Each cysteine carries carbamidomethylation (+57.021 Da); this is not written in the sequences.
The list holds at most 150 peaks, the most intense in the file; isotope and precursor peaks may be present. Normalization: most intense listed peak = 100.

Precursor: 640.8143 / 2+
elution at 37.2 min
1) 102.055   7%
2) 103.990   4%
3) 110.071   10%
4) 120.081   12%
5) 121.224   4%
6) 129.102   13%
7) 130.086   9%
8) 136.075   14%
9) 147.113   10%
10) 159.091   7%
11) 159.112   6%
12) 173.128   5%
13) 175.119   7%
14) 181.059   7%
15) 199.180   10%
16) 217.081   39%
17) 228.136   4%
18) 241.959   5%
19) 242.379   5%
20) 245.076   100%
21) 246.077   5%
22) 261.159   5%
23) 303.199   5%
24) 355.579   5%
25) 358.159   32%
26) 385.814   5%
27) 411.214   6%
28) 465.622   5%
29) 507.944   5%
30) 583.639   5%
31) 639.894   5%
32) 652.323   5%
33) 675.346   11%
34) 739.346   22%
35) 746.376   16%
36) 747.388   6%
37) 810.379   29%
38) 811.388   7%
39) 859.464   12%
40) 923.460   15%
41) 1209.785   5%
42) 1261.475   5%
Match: DELLASMM[Oxidation]AGVK [0.50]; else DELLASM[Oxidation]MAGVK [0.45]
The fragments leave the site open.
Protein: Telomere length regulation protein TEL2 homolog (TELO2, Q9Y4R8)
Location: 381-392
Taxon: Homo sapiens
Precursor neutral mass: 1279.614 Da
Identified fragments, assuming the first: b2 245.076 | a2 217.081 | b3 358.159 | y8 810.379 | y7 739.346 | y9 923.460 | y1-H2O 129.102 | y9-CH4SO 859.464 | y7-CH4SO 675.346 | y1 147.113 | y1-NH3 130.086 | y8 iso1 811.388 | E immonium 102.055 | y6 652.323 | b2 iso1 246.077 | y3 303.199 | AGV internal 228.136

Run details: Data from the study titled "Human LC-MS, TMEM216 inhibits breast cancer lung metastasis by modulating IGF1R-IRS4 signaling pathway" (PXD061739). The sample derives from Homo sapiens. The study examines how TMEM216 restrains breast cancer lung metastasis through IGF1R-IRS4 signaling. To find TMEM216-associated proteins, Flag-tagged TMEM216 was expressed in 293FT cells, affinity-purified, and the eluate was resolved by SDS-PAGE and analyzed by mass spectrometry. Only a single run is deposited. Experimental condition: strain: 293FT; material: cells; genotype: Flag-TMEM216 expression; treatment: Flag pull-down, bait TMEM216; extract: anti-Flag affinity eluate, SDS-PAGE gel band. Peptides were generated by digestion with trypsin. The fragmentation method was HCD, and the measurements were made on Q Exactive.